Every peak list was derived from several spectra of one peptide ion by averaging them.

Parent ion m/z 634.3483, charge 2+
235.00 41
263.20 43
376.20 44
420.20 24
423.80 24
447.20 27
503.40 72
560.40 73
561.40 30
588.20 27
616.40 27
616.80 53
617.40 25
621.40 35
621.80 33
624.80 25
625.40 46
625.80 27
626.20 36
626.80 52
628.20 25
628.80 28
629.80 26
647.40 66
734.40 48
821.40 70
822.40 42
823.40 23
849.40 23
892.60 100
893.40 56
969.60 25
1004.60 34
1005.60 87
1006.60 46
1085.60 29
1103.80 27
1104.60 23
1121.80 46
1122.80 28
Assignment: VYIASSSGSVAVK
Conf.: 0.99
Alternative assignments: none close
Modified residues: none
Formula: C56H94N14O19
Theoretical neutral mass: 1266.6820 Da
Share of listed intensity explained: 57%
Protein match: SH3 domain-binding glutamic acid-rich-like protein 2 (sh3bgrl2, Q6GMK7)
Residues the ladder does not order: V1-Y2, S9-K13
Interpreted peaks: b2+ = 263.20 | b3+ = 376.20 | b4+ or y10++ = 447.20 | y5+ = 503.40 | y6+ = 560.40 | y6+ M+1 = 561.40 | b6+ = 621.40 | parent-H2O++ = 625.40 | y7+ = 647.40 | y8+ = 734.40 | y9+ = 821.40 | y9+ M+1 = 822.40 | y10+ = 892.60 | y10+ M+1 = 893.40 | b11-H2O+ = 1004.60 | y11+ = 1005.60 | y11+ M+1 = 1006.60

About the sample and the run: Sample source (organism): Danio rerio. Peptide fragmentation: CID. Fragment masses are of low resolution, good to about 0.5 m/z.